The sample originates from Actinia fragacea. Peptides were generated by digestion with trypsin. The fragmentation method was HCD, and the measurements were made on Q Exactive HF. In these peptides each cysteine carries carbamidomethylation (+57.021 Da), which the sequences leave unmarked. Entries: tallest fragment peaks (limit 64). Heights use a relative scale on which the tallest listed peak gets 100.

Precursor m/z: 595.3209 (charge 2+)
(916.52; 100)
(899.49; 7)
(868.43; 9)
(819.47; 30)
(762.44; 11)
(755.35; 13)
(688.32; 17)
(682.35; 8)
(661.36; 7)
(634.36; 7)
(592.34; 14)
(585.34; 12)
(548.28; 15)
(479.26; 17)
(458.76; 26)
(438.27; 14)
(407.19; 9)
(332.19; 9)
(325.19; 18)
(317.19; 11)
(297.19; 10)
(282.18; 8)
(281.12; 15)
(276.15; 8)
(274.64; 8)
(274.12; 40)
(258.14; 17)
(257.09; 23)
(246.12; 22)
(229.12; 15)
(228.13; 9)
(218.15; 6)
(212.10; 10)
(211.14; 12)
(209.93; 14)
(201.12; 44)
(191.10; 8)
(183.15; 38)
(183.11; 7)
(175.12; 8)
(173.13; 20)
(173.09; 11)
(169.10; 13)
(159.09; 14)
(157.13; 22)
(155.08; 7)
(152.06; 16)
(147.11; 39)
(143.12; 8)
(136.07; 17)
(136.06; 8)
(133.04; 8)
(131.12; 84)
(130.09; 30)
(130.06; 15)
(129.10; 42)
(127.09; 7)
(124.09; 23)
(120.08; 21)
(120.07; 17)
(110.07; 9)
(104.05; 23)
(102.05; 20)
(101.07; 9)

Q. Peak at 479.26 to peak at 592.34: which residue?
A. Peak-to-peak difference 113.08; matches leucine or isoleucine (L/I), residue mass 113.08.

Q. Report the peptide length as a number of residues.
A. Residues: 11.

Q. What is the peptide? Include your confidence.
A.
* LCPGGLLFNAK (confidence 99%)

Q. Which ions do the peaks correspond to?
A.
imm. F: 120.08
y1-H2O: 129.10
y1-NH3: 130.09
imm. C(cam): 133.04
y1: 147.11
y2-NH3: 201.12
internal PGG: 212.10
y2: 218.15
internal GGL: 228.13
a2: 246.12
b2: 274.12
internal PGGL: 325.19
y3: 332.19
internal PGGLL: 438.27
y9²⁺: 458.76
y4: 479.26
internal PGGLLF: 585.34
y5: 592.34
y7: 762.44
y8: 819.47
y9-NH3: 899.49
y9: 916.52

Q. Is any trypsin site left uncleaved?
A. No missed sites.